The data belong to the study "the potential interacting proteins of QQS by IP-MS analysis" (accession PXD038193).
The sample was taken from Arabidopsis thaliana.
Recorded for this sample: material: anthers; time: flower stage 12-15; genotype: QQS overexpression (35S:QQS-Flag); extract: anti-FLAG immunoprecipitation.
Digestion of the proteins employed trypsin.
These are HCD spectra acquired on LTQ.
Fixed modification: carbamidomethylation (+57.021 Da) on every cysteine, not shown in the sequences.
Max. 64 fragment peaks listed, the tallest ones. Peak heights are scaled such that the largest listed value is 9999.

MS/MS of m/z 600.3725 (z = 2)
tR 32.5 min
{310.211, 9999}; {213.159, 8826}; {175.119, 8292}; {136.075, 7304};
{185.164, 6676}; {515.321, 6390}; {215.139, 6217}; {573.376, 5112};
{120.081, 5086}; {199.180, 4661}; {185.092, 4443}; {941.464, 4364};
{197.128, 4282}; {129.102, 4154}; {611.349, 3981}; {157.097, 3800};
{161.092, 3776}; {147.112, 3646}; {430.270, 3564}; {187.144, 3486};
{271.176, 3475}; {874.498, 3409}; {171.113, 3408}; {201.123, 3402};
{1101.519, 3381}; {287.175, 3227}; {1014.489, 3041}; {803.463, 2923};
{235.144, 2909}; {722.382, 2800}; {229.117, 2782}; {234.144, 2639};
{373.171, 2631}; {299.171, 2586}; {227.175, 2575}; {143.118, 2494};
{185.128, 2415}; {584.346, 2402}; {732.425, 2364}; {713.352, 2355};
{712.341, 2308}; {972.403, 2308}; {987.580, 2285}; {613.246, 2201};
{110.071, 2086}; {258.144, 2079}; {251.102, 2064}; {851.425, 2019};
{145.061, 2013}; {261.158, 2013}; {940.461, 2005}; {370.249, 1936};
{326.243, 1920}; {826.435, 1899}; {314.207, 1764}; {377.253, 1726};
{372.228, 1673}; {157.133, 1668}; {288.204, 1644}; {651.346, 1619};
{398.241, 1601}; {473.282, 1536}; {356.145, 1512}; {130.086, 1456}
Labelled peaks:
m/z 147.112: y1 +K
m/z 732.425: y8
m/z 803.463: y9 +A
m/z 874.498: y10 +A
m/z 987.580: y11 +L
m/z 213.159: b2 +VL
m/z 326.243: b3 +L
m/z 129.102: y1-H2O
m/z 130.086: y1-NH3
m/z 314.207: y3-NH3
m/z 185.164: a2
Candidates, best first:
* VLLAASGSVAAIK: probable, 90%
PTMs: none; Chemical formula: C54H98N14O16; Monoisotopic mass: 1198.7285 Da; Precursor error: +1.6 ppm; Matched intensity: 19%; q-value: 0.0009; Residues whose order the peaks leave open: V1-L2, S6-I12